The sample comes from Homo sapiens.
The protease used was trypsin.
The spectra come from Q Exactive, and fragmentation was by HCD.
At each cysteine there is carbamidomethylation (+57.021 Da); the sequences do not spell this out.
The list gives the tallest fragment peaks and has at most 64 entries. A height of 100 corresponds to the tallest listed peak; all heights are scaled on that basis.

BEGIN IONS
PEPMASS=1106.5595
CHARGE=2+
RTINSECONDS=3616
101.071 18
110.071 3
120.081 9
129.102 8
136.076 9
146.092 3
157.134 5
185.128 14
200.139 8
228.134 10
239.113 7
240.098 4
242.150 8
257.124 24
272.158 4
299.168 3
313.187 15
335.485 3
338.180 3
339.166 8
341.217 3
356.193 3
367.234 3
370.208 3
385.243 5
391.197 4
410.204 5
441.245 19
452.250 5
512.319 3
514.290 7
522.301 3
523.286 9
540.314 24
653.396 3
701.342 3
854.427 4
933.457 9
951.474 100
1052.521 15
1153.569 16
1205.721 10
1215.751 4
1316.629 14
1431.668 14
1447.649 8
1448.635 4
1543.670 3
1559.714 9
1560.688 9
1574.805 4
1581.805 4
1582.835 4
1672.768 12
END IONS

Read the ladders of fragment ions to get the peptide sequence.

Precursor m/z = 1106.5595, charge = 2+, neutral mass = 2211.104 Da.

y series (read from the C-terminus; start 19.018, water plus a proton):
y2 272.158: +253.140 = perhaps P + R (order unknown)
y3 385.243: +113.085 = L/I
y4 514.290: +129.047 = E
y ion 854.427: +340.137 = residues left unassigned
y ion 951.474: +97.047 = P
y ion 1052.521: +101.047 = T
y ion 1153.569: +101.048 = T
y ion 1316.629: +163.060 = Y
y ion 1431.668: +115.039 = D
y ion 1559.714: +128.046 = Q
Last y -> MH+ (whole peptide): 652.40 = residues left unassigned

b ladder, starting at 1.007 for a proton, read from the N-terminus:
b2 185.128: +184.121 = perhaps A + L/I (order unknown)
b3 313.187: +128.059 = Q
b4 441.245: +128.058 = Q
b5 540.314: +99.069 = V
b6 653.396: +113.082 = L/I

Combined: <gap 184.121>QQVLQDYTTP<gap 340.137>EL<gap 253.140>. These steps give only the mass of each gap. Leu and Ile weigh the same, so both are written L.

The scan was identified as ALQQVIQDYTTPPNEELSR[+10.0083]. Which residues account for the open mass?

The gap of 184.121 is AL, calculated 184.121.
The gap of 340.137 is PNE, calculated 340.138.
The gap of 253.140 is SR[+10.0083], calculated 253.141.
Calculated mass 2211.105 Da; observed 2211.104 Da.

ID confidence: 99%
Matched peaks:
272.16: y2
385.24: y3
514.29: y4
854.43: y7
951.47: y8
1052.52: y9
1153.57: y10
1316.63: y11
1431.67: y12
1559.71: y13
185.13: b2
313.19: b3
441.25: b4
540.31: b5
653.40: b6
367.23: y3-H2O
933.46: y8-H2O
522.30: b5-H2O
523.29: b5-NH3
157.13: a2
512.32: a5
200.14: QV-CO internal
228.13: QV internal
242.15: LQ internal
257.12: QQ internal
341.22: QVI internal
356.19: QQV internal
370.21: LQQ internal
410.20: TPPN internal
101.07: Q immonium
136.08: Y immonium